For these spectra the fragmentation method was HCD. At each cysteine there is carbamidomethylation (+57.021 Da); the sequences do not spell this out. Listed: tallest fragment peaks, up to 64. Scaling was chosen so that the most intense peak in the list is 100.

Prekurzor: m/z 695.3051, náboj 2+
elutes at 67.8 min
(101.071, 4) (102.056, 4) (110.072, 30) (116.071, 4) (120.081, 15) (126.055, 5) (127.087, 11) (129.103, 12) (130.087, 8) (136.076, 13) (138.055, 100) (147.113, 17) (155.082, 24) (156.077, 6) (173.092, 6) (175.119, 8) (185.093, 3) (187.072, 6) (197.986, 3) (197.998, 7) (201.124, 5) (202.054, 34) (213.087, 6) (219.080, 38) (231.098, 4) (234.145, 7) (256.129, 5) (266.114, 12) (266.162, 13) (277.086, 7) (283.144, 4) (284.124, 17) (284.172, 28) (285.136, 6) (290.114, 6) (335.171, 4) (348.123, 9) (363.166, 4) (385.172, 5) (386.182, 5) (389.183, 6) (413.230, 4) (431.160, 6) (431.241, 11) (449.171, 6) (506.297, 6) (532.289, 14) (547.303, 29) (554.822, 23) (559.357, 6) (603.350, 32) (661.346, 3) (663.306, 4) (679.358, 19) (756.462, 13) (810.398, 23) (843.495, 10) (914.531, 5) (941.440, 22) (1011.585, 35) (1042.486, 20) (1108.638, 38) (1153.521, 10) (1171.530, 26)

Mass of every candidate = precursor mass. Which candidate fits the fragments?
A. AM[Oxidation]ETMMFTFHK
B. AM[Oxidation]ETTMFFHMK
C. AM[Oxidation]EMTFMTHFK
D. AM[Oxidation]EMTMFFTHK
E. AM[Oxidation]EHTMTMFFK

A, peptide AM[Oxidation]ETMMFTFHK.

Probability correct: 99%
Labelled peaks:
m/z 102.056: E immonium
m/z 110.072: H immonium
m/z 120.081: F immonium
m/z 129.103: y1-H2O
m/z 130.087: y1-NH3
m/z 147.113: y1
m/z 155.082: b2-CH4SO
m/z 219.080: b2
m/z 266.162: y2-H2O
m/z 284.124: b3-CH4SO
m/z 284.172: y2
m/z 348.123: b3
m/z 385.172: b4-CH4SO
m/z 386.182: internal TFH
m/z 413.230: y3-H2O
m/z 431.160: b4-H2O
m/z 431.241: y3
m/z 449.171: b4
m/z 532.289: y4
m/z 661.346: y5-H2O
m/z 663.306: prec-CH4SO^2+
m/z 679.358: y5
m/z 810.398: y6
m/z 941.440: y7
m/z 1042.486: y8
m/z 1153.521: y9-H2O
m/z 1171.530: y9